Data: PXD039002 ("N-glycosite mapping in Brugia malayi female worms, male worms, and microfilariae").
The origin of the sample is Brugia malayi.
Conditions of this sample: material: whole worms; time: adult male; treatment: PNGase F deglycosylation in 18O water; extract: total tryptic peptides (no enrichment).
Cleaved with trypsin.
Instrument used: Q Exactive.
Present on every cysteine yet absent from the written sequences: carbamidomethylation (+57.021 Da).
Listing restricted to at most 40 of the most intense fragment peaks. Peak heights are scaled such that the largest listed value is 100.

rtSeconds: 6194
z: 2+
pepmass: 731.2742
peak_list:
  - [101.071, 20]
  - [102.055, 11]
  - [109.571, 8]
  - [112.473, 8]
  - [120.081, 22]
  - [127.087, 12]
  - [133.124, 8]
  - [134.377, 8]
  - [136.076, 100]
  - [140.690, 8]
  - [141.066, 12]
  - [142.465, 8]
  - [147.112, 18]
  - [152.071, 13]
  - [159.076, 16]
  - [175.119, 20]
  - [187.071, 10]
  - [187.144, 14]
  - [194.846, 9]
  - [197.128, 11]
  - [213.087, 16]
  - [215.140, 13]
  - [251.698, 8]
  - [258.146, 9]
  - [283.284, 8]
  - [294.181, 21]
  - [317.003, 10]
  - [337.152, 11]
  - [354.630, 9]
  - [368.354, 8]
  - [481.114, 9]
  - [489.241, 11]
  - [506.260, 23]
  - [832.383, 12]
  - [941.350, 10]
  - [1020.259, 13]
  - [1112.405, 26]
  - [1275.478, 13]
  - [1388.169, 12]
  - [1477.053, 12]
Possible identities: {"GEYGNDCCPDFK": 0.99}
Monoisotopic mass: 1460.5337 Da
Cleavages seen: 6 of 11
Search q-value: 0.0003
Measured neutral mass: 1460.534 Da
Order not shown by the fragments: G1-E2, G4-N5, D6-C8, P9-D10
Assigned peaks: 102.055 (immonium E), 120.081 (immonium F), 136.076 (immonium Y), 147.112 (y1), 159.076 (a2), 187.071 (b2), 213.087 (internal PD), 294.181 (y2), 506.260 (y4), 941.350 (y7), 1112.405 (y9), 1275.478 (y10)